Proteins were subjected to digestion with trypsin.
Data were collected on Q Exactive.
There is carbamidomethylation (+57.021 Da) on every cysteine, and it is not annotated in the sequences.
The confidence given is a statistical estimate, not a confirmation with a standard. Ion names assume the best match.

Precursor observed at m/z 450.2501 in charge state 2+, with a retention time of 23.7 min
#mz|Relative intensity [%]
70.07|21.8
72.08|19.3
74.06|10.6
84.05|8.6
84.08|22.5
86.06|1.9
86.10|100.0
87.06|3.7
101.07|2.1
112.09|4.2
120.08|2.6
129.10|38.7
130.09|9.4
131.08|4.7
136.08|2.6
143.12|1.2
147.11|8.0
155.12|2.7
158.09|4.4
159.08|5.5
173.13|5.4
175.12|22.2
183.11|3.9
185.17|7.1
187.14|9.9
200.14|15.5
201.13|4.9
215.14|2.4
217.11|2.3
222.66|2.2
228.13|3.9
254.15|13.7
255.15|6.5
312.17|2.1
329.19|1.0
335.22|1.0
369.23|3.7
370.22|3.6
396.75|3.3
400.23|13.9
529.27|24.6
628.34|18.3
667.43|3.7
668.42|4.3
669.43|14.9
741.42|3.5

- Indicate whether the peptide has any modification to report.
  Nope.

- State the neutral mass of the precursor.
  Multiplying (m/z − 1.00728) by 2 gives a neutral mass of 898.486 Da.

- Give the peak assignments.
  70.07 is Imm-P, 72.08 is Imm-V, 84.05 is Imm-E-18, 86.10 is Imm-L/I, 112.09 is Imm-R-17, 131.08 is a2, 158.09 is y1-17, 159.08 is b2, 175.12 is y1, 254.15 is b3-18, 255.15 is y2-17, 312.17 is y3-17, 329.19 is y3, 400.23 is y4, 529.27 is y5, 741.42 is y7

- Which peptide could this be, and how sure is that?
  ASLVEAGPR
How sure: almost certain